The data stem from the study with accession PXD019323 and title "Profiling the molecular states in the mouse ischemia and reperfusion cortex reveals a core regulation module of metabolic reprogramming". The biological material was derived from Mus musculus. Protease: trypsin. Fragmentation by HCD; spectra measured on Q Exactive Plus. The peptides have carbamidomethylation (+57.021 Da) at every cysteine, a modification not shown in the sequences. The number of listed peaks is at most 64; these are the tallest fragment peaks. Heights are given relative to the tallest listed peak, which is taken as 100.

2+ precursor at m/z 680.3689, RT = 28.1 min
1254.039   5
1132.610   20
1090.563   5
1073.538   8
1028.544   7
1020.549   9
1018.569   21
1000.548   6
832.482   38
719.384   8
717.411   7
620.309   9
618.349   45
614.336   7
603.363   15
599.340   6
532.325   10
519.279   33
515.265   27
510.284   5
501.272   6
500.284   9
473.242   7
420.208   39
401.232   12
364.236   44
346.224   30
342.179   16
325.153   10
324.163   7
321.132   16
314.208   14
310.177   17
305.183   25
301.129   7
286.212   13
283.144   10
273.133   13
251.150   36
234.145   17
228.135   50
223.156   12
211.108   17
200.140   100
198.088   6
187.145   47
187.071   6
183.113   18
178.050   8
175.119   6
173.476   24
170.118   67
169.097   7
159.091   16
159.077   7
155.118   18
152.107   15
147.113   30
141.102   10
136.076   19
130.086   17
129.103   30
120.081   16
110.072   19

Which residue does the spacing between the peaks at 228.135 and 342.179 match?
Peak-to-peak difference 114.044; matches asparagine (N), residue mass 114.043.

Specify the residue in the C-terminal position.
Lysine, written K.

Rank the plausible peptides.
NLNWK(hib)VVDASK
Posterior probability: 90%

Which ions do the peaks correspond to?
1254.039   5 [none]
1132.610   20 [y9]
1090.563   5 [none]
1073.538   8 [none]
1028.544   7 [none]
1020.549   9 [none]
1018.569   21 [y8]
1000.548   6 [y8-H2O]
832.482   38 [y7]
719.384   8 [none]
717.411   7 [none]
620.309   9 [none]
618.349   45 [y6]
614.336   7 [y10-H2O++]
603.363   15 [none]
599.340   6 [none]
532.325   10 [none]
519.279   33 [y5]
515.265   27 [internal-NWK(hib)]
510.284   5 [none]
501.272   6 [y5-H2O]
500.284   9 [none]
473.242   7 [none]
420.208   39 [y4]
401.232   12 [none]
364.236   44 [none]
346.224   30 [none]
342.179   16 [b3]
325.153   10 [b3-NH3]
324.163   7 [none]
321.132   16 [none]
314.208   14 [internal-K(hib)V]
310.177   17 [none]
305.183   25 [y3]
301.129   7 [internal-NW]
286.212   13 [internal-K(hib)V-CO]
283.144   10 [none]
273.133   13 [internal-NW-CO]
251.150   36 [none]
234.145   17 [y2]
228.135   50 [b2]
223.156   12 [none]
211.108   17 [b2-NH3]
200.140   100 [a2]
198.088   6 [none]
187.145   47 [none]
187.071   6 [internal-DA]
183.113   18 [none]
178.050   8 [none]
175.119   6 [none]
173.476   24 [none]
170.118   67 [none]
169.097   7 [none]
159.091   16 [W immonium]
159.077   7 [internal-AS]
155.118   18 [none]
152.107   15 [none]
147.113   30 [y1]
141.102   10 [none]
136.076   19 [none]
130.086   17 [y1-NH3]
129.103   30 [y1-H2O]
120.081   16 [none]
110.072   19 [none]

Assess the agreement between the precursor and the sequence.
Calculation gives m/z 680.3670, hence an error of +2.8 ppm.

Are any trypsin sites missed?
No missed sites.

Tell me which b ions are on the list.
b2 and b3.